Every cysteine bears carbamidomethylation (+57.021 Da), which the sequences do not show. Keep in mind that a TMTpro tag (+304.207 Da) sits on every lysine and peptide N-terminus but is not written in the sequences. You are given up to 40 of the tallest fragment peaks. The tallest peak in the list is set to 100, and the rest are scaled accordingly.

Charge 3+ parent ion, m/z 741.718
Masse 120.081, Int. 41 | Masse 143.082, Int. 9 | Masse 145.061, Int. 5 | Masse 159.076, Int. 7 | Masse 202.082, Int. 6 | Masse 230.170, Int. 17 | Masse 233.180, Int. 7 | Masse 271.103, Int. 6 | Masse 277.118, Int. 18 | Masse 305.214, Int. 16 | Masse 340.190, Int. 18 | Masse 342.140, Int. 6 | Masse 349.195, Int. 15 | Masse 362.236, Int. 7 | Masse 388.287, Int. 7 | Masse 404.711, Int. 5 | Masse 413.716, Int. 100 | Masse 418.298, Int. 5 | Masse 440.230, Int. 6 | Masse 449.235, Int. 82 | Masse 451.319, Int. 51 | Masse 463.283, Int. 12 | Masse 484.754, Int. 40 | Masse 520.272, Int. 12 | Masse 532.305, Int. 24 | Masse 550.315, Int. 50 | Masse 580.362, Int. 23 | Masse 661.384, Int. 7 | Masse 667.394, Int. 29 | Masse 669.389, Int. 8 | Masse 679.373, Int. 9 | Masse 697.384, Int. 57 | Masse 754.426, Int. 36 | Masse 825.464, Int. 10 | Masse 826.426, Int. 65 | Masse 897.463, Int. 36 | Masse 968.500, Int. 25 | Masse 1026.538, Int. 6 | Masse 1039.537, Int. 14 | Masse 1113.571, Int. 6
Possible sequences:
- GTSFEAAAASGGSASSEK 0.99
Modified residues: only the fixed ones
Explained intensity: 63%
From protein: Electron transfer flavoprotein subunit alpha, mitochondrial (Etfa, P13803)
Location: 170-187
Observed mass: 2222.132 Da
Ions assigned:
- Imm-F, 120.081
- int(AA), 143.082
- int(SG), 145.061
- int(AS), 159.076
- int(SGG), 202.082
- int(FE), 277.118
- tag ion, 305.214
- b1, 362.236
- y1, 451.319
- b2, 463.283
- b3-H2O, 532.305
- b3, 550.315
- y2, 580.362
- y3, 667.394
- a4, 669.389
- b4-H2O, 679.373
- b4, 697.384
- y4, 754.426
- y5, 825.464
- b5, 826.426
- b6, 897.463
- b7, 968.500
- y8, 1026.538
- b8, 1039.537
- y9, 1113.571

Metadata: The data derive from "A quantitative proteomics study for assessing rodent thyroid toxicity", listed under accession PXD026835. Derived from Rattus norvegicus. The sample: strain: Wistar (RjHan:WI), male; material: liver; fraction: 2. The digest was prepared with trypsin. Spectra were recorded on Q Exactive HF using HCD fragmentation.